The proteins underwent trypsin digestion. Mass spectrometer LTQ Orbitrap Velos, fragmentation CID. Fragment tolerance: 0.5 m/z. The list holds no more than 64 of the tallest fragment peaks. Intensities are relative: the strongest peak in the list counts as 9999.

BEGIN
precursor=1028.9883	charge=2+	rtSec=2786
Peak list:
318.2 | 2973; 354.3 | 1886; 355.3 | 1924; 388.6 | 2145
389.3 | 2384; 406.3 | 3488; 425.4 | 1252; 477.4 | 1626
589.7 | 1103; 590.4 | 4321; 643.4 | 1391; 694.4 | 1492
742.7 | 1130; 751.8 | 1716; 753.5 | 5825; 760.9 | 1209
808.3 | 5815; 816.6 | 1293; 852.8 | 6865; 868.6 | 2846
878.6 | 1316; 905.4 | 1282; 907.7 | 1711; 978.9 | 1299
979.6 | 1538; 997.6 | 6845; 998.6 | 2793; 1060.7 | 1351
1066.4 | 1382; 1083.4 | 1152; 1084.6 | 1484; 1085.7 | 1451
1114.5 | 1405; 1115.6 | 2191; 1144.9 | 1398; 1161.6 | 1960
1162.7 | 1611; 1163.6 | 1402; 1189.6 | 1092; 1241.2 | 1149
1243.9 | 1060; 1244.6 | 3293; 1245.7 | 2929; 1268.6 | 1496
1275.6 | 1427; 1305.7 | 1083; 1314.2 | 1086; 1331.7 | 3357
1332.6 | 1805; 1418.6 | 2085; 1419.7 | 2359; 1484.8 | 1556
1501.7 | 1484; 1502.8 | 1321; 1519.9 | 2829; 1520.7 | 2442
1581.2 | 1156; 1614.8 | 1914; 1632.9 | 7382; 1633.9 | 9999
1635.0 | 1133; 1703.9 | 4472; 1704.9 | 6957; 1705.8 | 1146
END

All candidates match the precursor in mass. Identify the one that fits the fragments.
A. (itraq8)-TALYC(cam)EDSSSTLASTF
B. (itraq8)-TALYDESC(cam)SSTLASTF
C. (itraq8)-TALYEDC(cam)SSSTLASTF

Option B: (itraq8)-TALYDESC(cam)SSTLASTF. Matched b and y ions stand at 13 for A, 17 for B and 14 for C.

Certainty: near certain
Matched peaks:
354.3 y3
406.3 b1
425.4 y4
477.4 b2
590.4 b3
753.5 b4
868.6 b5
979.6 b6-H2O
997.6 b6
998.6 b6 isotope
1084.6 b7
1189.6 y11
1244.6 b8
1245.7 b8 isotope
1331.7 b9
1332.6 b9 isotope
1418.6 b10
1501.7 b11-H2O
1502.8 b11-H2O isotope
1519.9 b11
1520.7 b11 isotope
1614.8 b12-H2O
1632.9 b12
1703.9 b13